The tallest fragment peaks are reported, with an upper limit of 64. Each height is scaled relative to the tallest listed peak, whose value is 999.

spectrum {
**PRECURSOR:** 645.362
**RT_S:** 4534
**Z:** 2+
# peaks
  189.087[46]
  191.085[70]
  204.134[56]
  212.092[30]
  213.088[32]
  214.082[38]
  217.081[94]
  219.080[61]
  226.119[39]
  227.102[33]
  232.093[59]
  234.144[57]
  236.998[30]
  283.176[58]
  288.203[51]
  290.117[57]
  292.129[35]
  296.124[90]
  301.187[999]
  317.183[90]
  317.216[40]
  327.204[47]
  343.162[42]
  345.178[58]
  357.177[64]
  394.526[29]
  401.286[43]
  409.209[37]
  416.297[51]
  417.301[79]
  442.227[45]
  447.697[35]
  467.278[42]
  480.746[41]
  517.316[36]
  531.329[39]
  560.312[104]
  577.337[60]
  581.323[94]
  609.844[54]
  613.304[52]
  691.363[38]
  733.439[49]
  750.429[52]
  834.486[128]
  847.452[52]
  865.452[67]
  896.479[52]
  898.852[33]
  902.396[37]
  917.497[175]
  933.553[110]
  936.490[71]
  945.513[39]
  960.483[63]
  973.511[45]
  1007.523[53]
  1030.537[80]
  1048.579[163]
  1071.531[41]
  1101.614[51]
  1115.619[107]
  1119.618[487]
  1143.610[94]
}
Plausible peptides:
1. AVADVTRPYGIK - confident, 99%
PTMs: none
Formula: C58H96N16O17
Intensity explained: 33%
Backbone bonds with an ion: 10 of 11
Source protein: Hydrogenase, putative (CT0474, Q8KF58)
Protein's organism: Chlorobaculum tepidum
Observed mass: 1288.709 Da
Ion assignments: 317.216: y3, 357.177: b4, 467.278: y8(2+), 560.312: y10(2+), 577.337: y5, 609.844: y11(2+), 733.439: y6, 834.486: y7, 933.553: y8, 945.513: a9, 973.511: b9, 1030.537: b10, 1048.579: y9, 1101.614: y10-H2O, 1115.619: a11, 1119.618: y10, 1143.610: b11

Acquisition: The sample derives from Chlorobaculum tepidum TLS. Conditions of this sample: material: whole cell lysate; time: 40 hours post incubation. The digestion used trypsin. Frag. method: HCD.